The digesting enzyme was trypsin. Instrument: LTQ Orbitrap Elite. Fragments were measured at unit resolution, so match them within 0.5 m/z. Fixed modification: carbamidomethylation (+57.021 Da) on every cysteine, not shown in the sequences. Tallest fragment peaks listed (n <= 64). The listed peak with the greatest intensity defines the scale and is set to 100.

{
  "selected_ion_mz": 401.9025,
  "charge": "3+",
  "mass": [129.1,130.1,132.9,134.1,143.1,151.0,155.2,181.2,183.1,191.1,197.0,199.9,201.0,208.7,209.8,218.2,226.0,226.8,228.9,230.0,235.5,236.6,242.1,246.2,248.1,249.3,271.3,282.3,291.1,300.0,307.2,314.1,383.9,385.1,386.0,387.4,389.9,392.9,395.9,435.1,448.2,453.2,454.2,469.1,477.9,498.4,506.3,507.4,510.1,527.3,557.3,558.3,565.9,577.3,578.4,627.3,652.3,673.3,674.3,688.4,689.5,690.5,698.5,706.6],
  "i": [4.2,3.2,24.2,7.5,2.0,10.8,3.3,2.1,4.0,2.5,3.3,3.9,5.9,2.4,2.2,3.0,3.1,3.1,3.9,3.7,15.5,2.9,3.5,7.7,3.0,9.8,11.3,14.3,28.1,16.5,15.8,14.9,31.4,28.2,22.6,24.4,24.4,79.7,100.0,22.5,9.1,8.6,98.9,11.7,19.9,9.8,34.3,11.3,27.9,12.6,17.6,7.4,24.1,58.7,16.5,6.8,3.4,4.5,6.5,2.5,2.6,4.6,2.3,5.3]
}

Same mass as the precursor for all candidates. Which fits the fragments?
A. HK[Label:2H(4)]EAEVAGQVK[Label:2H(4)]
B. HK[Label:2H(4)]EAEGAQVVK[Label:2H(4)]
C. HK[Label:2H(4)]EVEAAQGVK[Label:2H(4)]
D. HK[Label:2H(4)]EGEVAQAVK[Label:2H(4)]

Candidate C. Matched fragment ions of the b and y series: 11 for A, 6 for B, 16 for C and 5 for D.

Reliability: 99%
Identified fragments: 151.0 y1, 242.1 a2, 300.0 b8 3+, 307.2 y3, 314.1 b5 2+, 395.9 precursor-H2O 3+, 435.1 y4, 477.9 b9 2+, 498.4 b4, 506.3 y5, 507.4 y5 isotope, 527.3 b10 2+, 577.3 y6, 578.4 y6 isotope, 627.3 b5, 698.5 b6